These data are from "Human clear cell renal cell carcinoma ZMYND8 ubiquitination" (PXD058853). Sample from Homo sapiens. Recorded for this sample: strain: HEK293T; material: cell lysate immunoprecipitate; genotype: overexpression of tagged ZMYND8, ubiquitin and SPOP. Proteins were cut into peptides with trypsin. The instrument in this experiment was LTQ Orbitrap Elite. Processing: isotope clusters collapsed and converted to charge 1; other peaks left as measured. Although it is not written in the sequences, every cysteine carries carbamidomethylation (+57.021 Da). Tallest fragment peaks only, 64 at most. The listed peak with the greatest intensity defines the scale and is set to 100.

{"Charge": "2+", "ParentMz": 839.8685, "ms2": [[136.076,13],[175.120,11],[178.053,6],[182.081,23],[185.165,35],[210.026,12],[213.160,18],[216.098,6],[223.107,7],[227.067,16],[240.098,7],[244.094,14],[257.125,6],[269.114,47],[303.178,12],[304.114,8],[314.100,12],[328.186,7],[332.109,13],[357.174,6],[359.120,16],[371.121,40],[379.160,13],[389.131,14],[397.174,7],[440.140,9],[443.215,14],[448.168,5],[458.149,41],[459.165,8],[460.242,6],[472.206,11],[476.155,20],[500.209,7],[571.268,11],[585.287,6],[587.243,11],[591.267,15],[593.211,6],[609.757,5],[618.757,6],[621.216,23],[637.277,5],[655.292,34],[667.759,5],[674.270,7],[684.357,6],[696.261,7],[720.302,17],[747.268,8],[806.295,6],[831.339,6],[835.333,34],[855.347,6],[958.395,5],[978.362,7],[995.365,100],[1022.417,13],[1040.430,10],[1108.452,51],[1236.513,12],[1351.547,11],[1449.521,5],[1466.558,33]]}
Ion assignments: 175.120 [y1 +R]; 303.178 [y3 +GA]; 591.267 [y5 +CQ]; 720.302 [y6 +E]; 835.333 [y7 +D]; 995.365 [y8 +C]; 1108.452 [y9 +L]; 1236.513 [y10 +Q]; 618.757 [y10++]; 1351.547 [y11 +D]; 1466.558 [y12 +D]; 213.160 [b2 +VL]; 328.186 [b3 +D]; 443.215 [b4 +D]; 571.268 [b5 +Q]; 684.357 [b6 +L]; 609.757 [y10-H2O++]; 667.759 [y11-NH3++]; 1449.521 [y12-NH3]; 185.165 [a2]; 831.339 [precursor-NH3++]; 216.098 [DQ-CO internal]; 244.094 [DQ internal]; 257.125 [QGA internal]; 357.174 [DQL internal]; 359.120 [DDQ internal]; 472.206 [LDDQ internal]
Candidate peptides:
1. VLDDQLCDECQGAR, probable
Modifications: only the fixed ones | Calculated monoisotopic mass: 1677.7087 Da | Matched intensity: 49% | Taxon: Homo sapiens | Observed mass: 1677.722 Da | Peptide ends: one end was not made by the enzyme | Order not shown by the fragments: V1-L2, C10-Q11, G12-A13